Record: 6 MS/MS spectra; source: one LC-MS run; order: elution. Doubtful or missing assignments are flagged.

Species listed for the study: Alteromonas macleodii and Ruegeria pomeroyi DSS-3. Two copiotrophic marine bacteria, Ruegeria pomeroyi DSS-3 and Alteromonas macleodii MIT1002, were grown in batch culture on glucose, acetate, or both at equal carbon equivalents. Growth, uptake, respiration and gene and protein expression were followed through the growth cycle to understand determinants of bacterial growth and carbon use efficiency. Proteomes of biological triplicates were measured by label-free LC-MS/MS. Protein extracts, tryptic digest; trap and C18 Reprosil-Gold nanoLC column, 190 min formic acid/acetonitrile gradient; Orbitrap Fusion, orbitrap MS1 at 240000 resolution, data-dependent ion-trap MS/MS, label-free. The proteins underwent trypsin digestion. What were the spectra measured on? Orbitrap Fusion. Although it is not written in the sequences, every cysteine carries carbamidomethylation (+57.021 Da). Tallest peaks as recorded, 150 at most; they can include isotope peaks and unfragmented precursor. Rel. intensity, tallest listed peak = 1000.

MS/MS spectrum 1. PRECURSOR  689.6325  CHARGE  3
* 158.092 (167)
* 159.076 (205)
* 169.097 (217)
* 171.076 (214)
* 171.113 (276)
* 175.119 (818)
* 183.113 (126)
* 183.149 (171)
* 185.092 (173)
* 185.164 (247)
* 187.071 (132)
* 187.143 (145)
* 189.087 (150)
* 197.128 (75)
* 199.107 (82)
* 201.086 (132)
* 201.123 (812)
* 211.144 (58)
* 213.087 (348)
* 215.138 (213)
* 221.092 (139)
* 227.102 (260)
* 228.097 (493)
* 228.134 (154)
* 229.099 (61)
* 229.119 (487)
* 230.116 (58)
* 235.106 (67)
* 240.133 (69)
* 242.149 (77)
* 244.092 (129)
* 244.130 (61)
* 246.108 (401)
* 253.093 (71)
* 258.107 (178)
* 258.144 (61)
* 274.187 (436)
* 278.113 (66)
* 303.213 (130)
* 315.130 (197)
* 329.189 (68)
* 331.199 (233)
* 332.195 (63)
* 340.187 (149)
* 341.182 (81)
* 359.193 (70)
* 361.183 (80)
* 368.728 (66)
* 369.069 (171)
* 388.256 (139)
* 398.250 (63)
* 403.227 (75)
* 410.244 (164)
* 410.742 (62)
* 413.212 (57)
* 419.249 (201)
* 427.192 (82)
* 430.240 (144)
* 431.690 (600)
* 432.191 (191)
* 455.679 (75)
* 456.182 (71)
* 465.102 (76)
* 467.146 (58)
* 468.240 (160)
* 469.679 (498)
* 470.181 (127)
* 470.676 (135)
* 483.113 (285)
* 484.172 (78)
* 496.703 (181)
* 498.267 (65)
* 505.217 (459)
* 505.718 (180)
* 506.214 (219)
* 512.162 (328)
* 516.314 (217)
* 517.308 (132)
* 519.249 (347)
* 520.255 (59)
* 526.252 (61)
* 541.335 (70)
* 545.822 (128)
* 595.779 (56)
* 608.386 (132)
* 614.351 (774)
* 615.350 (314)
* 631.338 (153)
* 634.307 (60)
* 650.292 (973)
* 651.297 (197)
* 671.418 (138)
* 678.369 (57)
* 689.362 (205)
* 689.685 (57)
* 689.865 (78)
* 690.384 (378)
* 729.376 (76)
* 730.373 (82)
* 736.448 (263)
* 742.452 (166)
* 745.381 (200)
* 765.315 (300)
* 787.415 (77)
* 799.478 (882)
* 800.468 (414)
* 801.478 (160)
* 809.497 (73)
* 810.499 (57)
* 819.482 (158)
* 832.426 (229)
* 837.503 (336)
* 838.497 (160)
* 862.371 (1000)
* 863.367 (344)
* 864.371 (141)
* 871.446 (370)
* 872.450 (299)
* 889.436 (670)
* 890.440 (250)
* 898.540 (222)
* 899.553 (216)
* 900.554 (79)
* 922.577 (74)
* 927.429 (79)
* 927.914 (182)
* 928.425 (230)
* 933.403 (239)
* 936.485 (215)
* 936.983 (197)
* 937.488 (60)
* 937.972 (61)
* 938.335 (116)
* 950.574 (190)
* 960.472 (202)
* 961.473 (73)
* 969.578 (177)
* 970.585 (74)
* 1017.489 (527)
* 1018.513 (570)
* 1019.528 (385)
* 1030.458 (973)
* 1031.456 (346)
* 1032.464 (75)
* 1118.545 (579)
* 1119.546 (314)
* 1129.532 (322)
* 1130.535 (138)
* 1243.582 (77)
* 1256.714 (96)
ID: none found
Some peaks fit a peptide that may have been co-isolated: GLARPIQTLTGAGSNDIEVR [z=3] - b2 171.113, y1 175.119, b3 242.149, y2 274.187, b4 398.250, y3 403.227, y4 516.314, b6 608.386, y5 631.338, b7 736.448, y6 745.381, y8 889.436, b9 950.574, y9 960.472, y11 1118.545

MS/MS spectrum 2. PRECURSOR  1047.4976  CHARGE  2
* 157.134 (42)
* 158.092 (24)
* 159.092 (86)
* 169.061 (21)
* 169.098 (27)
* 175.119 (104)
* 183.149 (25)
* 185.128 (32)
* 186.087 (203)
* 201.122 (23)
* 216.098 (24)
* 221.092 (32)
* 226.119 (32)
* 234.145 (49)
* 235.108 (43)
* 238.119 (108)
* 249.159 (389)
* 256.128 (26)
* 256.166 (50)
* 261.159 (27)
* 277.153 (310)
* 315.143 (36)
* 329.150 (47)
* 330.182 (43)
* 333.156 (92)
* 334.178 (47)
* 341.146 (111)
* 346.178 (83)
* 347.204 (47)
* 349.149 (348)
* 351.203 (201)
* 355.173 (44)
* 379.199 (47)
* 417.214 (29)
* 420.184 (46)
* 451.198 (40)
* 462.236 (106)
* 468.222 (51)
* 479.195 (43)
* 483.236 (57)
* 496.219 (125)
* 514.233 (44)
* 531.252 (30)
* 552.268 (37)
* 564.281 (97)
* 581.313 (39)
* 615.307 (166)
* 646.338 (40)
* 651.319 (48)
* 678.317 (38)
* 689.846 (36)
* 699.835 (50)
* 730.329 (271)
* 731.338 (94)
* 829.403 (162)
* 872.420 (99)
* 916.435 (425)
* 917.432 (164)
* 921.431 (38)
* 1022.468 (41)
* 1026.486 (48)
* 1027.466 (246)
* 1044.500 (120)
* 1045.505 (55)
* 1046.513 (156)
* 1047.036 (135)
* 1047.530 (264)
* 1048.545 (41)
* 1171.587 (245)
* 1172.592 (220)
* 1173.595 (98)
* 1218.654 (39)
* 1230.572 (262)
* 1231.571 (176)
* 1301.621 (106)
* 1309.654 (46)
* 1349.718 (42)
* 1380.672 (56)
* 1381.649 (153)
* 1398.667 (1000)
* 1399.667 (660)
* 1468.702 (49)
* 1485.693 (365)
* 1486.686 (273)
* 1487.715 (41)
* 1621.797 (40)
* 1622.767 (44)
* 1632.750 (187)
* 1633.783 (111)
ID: unassigned

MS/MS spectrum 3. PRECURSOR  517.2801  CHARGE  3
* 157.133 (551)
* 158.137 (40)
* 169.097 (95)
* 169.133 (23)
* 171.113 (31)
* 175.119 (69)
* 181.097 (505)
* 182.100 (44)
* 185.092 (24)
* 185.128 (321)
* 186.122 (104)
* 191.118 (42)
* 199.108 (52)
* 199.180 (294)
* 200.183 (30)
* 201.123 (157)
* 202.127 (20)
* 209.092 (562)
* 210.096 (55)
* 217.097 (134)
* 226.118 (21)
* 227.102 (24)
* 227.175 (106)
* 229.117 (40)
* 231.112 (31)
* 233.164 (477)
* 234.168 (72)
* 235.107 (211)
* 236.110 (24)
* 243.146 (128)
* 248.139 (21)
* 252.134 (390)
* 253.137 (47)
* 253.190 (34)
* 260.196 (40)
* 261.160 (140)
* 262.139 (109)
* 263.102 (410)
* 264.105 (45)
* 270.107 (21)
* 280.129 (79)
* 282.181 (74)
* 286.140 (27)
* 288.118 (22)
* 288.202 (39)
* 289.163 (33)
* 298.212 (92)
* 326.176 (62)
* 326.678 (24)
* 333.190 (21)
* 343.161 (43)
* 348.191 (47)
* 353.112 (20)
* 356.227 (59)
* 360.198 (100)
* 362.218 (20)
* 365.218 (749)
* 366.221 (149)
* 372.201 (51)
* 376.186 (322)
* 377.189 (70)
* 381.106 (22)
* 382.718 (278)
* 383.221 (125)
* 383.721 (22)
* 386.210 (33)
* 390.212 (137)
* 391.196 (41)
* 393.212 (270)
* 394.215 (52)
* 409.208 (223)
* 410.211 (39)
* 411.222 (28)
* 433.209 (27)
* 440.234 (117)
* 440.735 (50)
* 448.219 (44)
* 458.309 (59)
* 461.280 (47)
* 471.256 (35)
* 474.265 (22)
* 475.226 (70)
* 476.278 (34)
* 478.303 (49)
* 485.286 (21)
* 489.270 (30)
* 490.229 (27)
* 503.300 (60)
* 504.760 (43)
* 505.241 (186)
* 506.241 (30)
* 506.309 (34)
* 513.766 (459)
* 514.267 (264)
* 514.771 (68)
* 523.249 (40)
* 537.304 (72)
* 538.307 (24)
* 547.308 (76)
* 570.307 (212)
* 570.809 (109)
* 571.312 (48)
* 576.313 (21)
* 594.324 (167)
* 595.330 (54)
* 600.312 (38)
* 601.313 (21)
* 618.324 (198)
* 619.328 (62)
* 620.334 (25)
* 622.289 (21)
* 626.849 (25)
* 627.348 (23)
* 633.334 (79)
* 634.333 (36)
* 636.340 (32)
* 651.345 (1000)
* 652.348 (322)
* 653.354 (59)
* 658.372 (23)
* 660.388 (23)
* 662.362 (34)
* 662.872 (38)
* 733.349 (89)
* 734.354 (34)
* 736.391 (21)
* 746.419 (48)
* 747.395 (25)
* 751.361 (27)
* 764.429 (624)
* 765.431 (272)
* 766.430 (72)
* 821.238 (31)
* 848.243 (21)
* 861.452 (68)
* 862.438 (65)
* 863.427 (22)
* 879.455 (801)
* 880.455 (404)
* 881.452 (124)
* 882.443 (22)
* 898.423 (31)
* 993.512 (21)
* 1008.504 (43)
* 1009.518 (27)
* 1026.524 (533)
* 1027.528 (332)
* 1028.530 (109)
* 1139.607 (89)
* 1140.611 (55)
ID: no reliable match

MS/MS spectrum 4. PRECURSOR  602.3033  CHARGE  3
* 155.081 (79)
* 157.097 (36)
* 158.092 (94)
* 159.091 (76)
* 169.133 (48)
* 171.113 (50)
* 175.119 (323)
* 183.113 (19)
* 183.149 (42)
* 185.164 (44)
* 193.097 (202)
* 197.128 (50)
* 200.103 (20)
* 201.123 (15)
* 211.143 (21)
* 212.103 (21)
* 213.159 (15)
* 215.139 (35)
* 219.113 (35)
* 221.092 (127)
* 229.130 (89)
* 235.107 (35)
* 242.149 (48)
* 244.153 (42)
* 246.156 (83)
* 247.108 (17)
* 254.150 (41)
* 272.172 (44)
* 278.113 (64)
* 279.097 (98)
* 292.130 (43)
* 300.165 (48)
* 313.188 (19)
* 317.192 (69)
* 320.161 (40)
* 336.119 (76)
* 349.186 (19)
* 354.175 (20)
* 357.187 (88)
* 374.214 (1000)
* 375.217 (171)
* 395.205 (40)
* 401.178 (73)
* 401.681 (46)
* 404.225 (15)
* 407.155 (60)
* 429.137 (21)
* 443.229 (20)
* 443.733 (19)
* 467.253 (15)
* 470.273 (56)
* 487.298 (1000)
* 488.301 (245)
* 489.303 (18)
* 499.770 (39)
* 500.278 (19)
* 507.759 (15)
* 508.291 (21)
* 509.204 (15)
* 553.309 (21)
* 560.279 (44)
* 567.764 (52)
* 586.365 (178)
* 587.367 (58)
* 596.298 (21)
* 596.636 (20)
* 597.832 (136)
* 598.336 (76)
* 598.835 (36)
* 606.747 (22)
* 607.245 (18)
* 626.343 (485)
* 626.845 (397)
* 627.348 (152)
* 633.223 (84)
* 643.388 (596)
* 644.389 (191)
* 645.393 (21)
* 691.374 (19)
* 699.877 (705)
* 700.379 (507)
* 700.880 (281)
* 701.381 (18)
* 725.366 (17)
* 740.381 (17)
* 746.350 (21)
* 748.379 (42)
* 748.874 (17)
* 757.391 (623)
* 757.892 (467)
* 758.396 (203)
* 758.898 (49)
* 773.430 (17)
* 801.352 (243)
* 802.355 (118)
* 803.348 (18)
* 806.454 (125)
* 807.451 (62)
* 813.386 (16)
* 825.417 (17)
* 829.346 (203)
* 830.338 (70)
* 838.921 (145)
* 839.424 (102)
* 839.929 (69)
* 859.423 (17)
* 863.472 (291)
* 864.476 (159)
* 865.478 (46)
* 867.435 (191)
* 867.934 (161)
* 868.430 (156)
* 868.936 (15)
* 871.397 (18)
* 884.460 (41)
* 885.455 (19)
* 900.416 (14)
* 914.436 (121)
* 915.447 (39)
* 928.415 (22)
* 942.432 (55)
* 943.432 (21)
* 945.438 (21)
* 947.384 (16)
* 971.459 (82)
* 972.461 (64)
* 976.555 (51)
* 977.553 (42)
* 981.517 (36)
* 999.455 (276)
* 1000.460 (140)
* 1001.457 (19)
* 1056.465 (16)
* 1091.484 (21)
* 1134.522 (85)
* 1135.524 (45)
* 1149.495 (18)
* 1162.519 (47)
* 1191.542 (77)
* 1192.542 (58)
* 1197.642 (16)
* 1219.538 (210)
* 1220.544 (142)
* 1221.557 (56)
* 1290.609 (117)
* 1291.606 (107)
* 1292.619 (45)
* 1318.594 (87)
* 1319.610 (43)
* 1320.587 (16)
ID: unknown

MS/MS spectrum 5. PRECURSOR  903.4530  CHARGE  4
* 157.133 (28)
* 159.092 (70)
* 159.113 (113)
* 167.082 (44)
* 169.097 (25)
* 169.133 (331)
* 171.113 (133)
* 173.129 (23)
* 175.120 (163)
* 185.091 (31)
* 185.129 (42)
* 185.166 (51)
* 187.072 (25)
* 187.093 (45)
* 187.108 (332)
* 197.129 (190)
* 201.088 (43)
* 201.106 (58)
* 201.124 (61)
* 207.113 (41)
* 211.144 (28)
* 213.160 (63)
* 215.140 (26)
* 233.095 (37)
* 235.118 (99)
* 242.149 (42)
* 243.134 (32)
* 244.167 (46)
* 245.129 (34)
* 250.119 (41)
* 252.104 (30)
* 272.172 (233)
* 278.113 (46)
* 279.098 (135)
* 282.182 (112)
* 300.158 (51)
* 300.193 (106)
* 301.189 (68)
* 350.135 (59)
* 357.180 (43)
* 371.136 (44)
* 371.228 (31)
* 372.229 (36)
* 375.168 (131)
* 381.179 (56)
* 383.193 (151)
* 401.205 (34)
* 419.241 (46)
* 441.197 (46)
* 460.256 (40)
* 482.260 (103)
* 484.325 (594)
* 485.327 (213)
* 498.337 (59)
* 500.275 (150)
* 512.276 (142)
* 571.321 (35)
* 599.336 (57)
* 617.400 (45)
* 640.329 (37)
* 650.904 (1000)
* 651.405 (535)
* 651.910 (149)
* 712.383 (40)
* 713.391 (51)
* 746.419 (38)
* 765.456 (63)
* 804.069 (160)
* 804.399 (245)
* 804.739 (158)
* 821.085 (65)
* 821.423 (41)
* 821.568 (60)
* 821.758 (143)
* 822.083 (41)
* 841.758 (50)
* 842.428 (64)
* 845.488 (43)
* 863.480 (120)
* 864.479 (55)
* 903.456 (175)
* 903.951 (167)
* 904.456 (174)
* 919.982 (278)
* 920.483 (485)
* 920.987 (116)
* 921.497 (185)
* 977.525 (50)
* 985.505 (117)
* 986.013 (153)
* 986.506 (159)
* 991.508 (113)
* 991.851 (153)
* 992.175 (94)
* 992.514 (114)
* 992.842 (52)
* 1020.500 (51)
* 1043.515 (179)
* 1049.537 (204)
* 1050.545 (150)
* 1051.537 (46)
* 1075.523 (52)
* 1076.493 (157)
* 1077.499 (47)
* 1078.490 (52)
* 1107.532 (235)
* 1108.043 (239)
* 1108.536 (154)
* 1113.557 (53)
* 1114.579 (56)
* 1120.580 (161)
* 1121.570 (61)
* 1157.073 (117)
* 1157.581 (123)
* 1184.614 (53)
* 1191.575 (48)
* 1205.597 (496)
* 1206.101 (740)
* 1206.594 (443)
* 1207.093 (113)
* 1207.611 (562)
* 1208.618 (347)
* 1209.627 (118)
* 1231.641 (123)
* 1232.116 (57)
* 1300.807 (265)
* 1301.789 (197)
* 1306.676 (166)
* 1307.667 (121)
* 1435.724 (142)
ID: VSGHTTYRSVIPVEDMPEELRWNAATLWAGPK
Confidence: 70%
Also possible: anything else, probability 30%
What each peak is:
immonium W	159.092
a2	159.113
b2-H2O	169.097
b2	187.108
y2	244.167
y3	301.189
y4	372.229
y21 3+	804.069
y21 3+ isotope	804.399
y21 3+ 2nd isotope	804.739
y22 3+	841.758
precursor 4+	903.456
y16 2+	919.982
y16 2+ isotope	920.483
y16 2+ 2nd isotope	920.987
y16 2+ 3rd isotope	921.497
y17 2+	985.505
y17 2+ isotope	986.013
y17 2+ 2nd isotope	986.506
y19 2+	1107.532
y19 2+ isotope	1108.043
y19 2+ 2nd isotope	1108.536
y20 2+	1157.073
y20 2+ isotope	1157.581
b11-NH3	1184.614
y21 2+	1205.597
y21 2+ isotope	1206.101
y21 2+ 2nd isotope	1206.594
y21 2+ 3rd isotope	1207.093

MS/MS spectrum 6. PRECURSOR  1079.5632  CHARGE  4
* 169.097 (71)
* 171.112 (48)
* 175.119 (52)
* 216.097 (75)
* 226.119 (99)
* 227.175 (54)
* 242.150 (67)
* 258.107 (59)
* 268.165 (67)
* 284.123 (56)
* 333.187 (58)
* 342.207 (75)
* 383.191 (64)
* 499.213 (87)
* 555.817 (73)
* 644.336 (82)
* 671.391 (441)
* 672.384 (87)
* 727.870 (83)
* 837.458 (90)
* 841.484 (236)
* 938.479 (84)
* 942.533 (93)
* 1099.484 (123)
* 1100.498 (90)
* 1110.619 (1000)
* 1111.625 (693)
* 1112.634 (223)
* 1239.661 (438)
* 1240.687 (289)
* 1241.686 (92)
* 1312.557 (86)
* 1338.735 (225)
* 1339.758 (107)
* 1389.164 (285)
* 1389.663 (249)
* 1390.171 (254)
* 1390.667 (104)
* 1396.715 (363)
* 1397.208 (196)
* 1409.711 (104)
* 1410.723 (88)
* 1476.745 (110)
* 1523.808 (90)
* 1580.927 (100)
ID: unassigned